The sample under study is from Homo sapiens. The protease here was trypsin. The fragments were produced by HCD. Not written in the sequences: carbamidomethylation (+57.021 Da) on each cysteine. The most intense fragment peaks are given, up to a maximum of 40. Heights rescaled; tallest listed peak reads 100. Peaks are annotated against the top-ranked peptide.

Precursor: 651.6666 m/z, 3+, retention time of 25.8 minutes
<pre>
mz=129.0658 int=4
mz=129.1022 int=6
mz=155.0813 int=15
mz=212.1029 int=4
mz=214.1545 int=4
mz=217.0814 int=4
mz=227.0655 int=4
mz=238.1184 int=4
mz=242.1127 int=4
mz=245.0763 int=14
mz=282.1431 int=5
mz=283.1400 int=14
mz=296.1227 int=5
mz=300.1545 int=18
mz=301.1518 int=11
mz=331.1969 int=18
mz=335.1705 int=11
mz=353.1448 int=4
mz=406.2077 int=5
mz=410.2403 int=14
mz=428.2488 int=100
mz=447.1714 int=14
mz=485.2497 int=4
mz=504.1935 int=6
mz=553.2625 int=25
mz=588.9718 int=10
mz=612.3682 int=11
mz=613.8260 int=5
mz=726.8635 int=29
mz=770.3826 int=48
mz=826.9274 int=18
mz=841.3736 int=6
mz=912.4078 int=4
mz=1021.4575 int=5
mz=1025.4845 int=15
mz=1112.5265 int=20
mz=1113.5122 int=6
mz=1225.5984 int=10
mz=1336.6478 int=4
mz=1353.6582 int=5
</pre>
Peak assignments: 331.1969: y3 +PSK; 428.2488: y4 +P; 612.3682: y6 +AL; 613.8260: y11++; 726.8635: y13++ +PE; 770.3826: y14++ +S; 826.9274: y15++ +L; 301.1518: b3 +ATQ; 129.1022: y1-H2O; 410.2403: y4-H2O; 155.0813: b2-H2O; 283.1400: b3-H2O; 217.0814: int ED-CO; 227.0655: int ED-H2O; 245.0763: int ED; 282.1431: int PPS; 300.1545: int DAL
Candidate peptides:
#1 ATQLSPEDRVEDALPPSK	0.90
Chemical formula: C83H137N23O31
Precursor error: -3.6 ppm
Cleavages seen: 7 of 17
Source protein: Endonuclease 8-like 1 (NEIL1, Q96FI4)